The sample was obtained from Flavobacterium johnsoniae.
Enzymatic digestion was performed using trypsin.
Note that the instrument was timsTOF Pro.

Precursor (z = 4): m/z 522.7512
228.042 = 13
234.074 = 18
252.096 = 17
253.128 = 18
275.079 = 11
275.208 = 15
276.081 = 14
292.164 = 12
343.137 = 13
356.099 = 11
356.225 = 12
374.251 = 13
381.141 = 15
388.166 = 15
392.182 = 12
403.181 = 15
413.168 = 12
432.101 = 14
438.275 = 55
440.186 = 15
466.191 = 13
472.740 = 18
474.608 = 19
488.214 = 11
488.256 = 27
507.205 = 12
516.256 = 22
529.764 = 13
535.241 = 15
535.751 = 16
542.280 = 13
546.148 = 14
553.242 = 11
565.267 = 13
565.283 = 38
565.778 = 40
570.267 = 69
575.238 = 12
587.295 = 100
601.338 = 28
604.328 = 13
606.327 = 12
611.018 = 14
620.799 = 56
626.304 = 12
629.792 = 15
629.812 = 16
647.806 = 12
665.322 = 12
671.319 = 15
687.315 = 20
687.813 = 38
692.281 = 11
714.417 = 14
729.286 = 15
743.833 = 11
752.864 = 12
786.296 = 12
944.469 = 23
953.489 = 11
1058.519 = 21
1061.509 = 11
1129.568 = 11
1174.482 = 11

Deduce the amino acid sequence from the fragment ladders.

The 4+ precursor at m/z 522.7512 corresponds to a neutral mass of 2086.976 Da.

y ions: C-terminus first, starting mass water plus a proton (19.018):
y2 275.208: +256.190 = tentatively K + K
y3 438.275: +163.067 = Y
y4 601.338: +163.063 = Y
y5 714.417: +113.079 = L/I
y7 944.469: +230.052 = tentatively D + D
y8 1058.519: +114.050 = N
y9 1129.568: +71.049 = A
Subtract the last y ion from the whole peptide (MH+): 958.41 = residues not identified by this step

Starting from a proton (1.007), the b series reads from the N-terminus:
b? 403.181: +402.174 = residues not identified by this step
b? 516.256: +113.075 = L/I
b? 587.295: +71.039 = A

b 587.295 plus y 1129.568 differs from the neutral mass plus two protons by 372.13 = residues not identified by this step

Combined: [402.174 Da]LA[372.13 Da]AN[230.052 Da]LYY[256.190 Da]. These steps give only the mass of each gap. L is written for L/I.

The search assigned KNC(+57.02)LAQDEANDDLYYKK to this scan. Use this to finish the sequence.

The gap of 402.174 is KNC(+57.02), calculated 402.169.
The gap of 372.13 is QDE, calculated 372.128.
The gap of 230.052 is DD, calculated 230.054.
The gap of 256.190 is KK, calculated 256.190.
The whole peptide comes to 2086.963 Da, against 2086.976 measured.

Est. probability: 0.99
Assignments: int. NC(+57.02) at 275.079, y2 at 275.208, int. YK at 292.164, int. NC(+57.02)L at 388.166, int. DLY at 392.182, b3 at 403.181, y3 at 438.275, y7²⁺ at 472.740, b4 at 516.256, y8²⁺ at 529.764, y9²⁺ at 565.283, b5-NH3 at 570.267, b5 at 587.295, y4 at 601.338, y10-H2O²⁺ at 620.799, y10²⁺ at 629.792, y11²⁺ at 687.315, y5 at 714.417, y7 at 944.469, y8 at 1058.519, y9 at 1129.568